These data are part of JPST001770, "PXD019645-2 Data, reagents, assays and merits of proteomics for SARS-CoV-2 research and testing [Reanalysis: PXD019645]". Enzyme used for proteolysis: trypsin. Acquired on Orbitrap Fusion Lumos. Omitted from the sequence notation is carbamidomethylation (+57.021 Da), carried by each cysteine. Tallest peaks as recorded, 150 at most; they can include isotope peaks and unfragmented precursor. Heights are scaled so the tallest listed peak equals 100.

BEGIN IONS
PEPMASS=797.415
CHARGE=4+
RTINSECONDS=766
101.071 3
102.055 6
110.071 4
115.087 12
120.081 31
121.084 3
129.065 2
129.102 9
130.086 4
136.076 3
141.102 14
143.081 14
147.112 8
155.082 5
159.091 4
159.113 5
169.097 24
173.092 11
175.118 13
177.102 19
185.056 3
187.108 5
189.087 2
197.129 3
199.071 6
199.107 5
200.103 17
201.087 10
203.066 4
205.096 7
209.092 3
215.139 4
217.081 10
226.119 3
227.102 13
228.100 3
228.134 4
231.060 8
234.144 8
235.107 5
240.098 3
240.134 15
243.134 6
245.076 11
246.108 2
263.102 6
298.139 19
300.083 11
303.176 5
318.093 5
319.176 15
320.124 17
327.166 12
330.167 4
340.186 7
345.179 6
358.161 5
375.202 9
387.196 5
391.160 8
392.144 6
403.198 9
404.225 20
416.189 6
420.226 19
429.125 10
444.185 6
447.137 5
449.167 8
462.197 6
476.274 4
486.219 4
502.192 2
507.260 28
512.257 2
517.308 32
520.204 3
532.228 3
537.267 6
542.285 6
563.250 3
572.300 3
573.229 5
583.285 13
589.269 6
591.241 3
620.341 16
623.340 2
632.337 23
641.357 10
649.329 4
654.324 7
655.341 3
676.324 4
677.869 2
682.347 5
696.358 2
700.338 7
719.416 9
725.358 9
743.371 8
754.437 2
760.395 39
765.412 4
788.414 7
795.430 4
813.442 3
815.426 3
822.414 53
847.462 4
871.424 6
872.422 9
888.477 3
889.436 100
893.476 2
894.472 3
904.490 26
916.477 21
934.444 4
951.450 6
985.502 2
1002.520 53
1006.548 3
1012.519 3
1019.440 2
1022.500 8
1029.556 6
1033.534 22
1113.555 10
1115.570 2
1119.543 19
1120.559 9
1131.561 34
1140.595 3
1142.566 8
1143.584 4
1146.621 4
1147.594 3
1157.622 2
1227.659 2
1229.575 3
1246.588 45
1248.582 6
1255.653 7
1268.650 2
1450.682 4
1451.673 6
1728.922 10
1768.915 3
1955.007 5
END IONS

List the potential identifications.
VSGTVQQLPAVHHVFQPELPAEPAAYWSK 0.99

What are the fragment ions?
101.07 imm. Q, 102.06 imm. E, 110.07 imm. H, 120.08 imm. F, 121.08 imm. F 13C, 129.10 y1-18, 130.09 y1-17, 136.08 imm. Y, 147.11 y1, 159.09 imm. W, 159.11 a2, 169.10 b2-18, 187.11 b2, 226.12 b3-18, 228.10 int. SGT-18, 234.14 y2, 240.13 int. PAA, 246.11 int. SGT, 298.14 int. PAE, 327.17 b4-18, 340.19 int. PEL, 345.18 b4, 375.20 int. VFQ, 403.20 y3-17, 420.23 y3, 512.26 int. HVFQ, 537.27 int. PAEPAA, 542.29 int. PAVHH, 572.30 b6, 583.29 y4, 654.32 y5, 677.87 b13^2, 682.35 b7-18, 725.36 y6, 795.43 b8-18, 813.44 b8, 822.41 y7, 893.48 b9-17, 904.49 b17-18^2, 934.44 y8-17, 951.45 y8, 985.50 y17^2, 1022.50 y9, 1119.54 y10, 1728.92 b16, 1955.01 b18